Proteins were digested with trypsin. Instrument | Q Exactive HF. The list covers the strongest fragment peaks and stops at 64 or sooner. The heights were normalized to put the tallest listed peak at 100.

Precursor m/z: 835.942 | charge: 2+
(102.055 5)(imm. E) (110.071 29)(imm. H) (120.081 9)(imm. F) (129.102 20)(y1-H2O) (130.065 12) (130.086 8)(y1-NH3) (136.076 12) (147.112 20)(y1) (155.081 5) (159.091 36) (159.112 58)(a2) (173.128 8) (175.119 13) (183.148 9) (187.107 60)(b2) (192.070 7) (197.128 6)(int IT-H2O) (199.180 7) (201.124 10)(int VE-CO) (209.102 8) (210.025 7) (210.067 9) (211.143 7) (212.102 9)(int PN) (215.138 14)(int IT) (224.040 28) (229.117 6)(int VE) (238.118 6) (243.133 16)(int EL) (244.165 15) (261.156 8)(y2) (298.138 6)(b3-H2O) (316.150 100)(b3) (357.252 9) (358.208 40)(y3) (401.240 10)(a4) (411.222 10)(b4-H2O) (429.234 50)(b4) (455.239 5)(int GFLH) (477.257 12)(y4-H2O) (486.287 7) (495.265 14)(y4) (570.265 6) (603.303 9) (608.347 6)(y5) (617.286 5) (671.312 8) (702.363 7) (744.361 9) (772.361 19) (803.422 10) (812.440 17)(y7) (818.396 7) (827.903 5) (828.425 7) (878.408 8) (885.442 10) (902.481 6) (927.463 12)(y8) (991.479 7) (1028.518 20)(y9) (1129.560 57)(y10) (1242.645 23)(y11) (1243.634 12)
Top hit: SVELITTDGFLHPNK
Chance of being right: 0.99
Lower-ranked matches: none close
PTMs: none
Chemical formula: C75H119N19O24
Theoretical neutral mass: 1669.8675 Da
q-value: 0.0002
Observed mass: 1669.869 Da
Order not fixed by the main ion series: S1-V2, G9-F10